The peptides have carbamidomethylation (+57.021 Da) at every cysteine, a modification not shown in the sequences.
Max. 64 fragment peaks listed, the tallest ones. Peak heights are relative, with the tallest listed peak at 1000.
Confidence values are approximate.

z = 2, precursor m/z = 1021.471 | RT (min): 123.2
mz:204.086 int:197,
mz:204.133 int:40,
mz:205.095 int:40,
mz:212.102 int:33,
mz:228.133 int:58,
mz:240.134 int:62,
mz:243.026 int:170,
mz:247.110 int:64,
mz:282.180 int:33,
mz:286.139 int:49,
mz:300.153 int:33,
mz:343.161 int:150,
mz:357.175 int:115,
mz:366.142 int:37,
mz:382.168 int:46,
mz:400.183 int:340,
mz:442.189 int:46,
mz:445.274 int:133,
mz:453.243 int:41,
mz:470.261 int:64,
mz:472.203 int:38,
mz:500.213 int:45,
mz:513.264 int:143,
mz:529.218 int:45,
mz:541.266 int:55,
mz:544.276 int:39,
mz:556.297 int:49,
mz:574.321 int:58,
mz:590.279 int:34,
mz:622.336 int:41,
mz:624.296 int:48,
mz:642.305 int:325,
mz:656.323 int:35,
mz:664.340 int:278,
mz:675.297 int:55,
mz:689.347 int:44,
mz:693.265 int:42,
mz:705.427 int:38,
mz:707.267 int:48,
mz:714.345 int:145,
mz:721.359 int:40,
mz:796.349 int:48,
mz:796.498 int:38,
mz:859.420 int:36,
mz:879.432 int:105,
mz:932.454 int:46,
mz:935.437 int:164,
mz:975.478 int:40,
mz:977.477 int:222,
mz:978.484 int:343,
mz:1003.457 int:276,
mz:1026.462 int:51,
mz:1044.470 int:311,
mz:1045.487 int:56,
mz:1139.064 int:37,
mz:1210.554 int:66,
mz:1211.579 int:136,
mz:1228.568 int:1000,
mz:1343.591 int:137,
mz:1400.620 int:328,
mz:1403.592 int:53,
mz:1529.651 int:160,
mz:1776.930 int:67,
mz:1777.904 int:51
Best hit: [Carbamyl]-ELGGLEGDPSPEEDEGIQK
Match confidence: 99%
Next best: -
Molecular formula: C84H132N22O37 | Theoretical neutral mass: 2040.9124 Da | Species: Homo sapiens | Observed mass: 2040.927 Da
Annotation: y4 = 445.274 | y5 +E = 574.321 | y6 +D = 689.347 | y9 +PEE = 1044.470 | y11 +PS = 1228.568 | y12 +D = 1343.591 | y13 +G = 1400.620 | y14 +E = 1529.651 | y18++ = 935.437 | b2 +[Carbamyl]-EL = 286.139 | b3 +G = 343.161 | b4 +G = 400.183 | b5 +L = 513.264 | b6 +E = 642.305 | y9-H2O = 1026.462 | y11-H2O = 1210.554 | b4-H2O = 382.168 | b6-H2O = 624.296 | b8-H2O = 796.349 | int(LGG) = 228.133 | int(GLE) = 300.153 | int(GGLE) = 357.175

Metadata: Derived from Homo sapiens. Sample conditions: run type: fraction series; material: cell lysate tryptic digest; method: 2D SCX-RP UHPLC-MS/MS, long gradients; fraction: SCX flow-through. Protease used: trypsin. The peptide ions were fragmented by HCD.